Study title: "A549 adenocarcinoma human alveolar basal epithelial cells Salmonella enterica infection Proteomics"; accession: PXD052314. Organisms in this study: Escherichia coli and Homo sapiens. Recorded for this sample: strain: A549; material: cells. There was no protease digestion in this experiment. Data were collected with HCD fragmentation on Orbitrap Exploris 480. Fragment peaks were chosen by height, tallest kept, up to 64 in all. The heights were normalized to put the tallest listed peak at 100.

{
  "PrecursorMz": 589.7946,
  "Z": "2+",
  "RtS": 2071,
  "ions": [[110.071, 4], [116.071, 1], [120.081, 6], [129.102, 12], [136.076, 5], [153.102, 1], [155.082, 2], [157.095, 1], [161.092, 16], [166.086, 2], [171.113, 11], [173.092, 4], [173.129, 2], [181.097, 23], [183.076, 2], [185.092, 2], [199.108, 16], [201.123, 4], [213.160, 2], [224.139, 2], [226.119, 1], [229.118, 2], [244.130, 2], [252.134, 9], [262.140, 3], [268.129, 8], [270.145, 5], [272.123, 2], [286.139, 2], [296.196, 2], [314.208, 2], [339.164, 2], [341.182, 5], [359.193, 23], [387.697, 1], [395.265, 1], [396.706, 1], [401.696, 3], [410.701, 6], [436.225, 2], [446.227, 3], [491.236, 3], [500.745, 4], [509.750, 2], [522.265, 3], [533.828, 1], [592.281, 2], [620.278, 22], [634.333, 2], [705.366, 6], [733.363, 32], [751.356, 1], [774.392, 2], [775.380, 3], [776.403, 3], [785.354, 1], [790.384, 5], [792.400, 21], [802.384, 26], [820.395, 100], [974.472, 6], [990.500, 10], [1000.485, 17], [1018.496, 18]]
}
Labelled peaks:
ion	m/z
y2 +AA	161.092
y3 +T	262.140
y4 +P	359.193
y5 +S	446.227
b4	491.236
b5 +E	620.278
b6 +L	733.363
b7 +S	820.395
b7^2	410.701
b9 +PT	1018.496
b9^2	509.750
y3-H2O	244.130
y4-H2O	341.182
b7-H2O	802.384
b7-H2O^2	401.696
b9-H2O	1000.485
b9-H2O^2	500.745
a5	592.281
a6	705.366
a7	792.400
a9	990.500
internal TA-H2O	155.082
internal PT-CO	171.113
internal TA	173.092
internal LS-CO	173.129
internal PT-H2O	181.097
internal SP	185.092
internal PT	199.108
internal LS	201.123
internal PTA-H2O	252.134
internal SPT-H2O	268.129
internal PTA	270.145
internal SPT	286.139
immonium Y	136.076
ID: RNGYELSPTAA 99%
Molecular formula: C50H79N15O18; Precursor mass error: +1.6 ppm; Share of listed intensity explained: 84%; Cleavages seen: 6 of 10; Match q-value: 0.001; Protein: Proteasome subunit beta type-2 (PSMB2, P49721); Protein positions: 70-80; Taxon: Homo sapiens; Precursor neutral mass: 1177.575 Da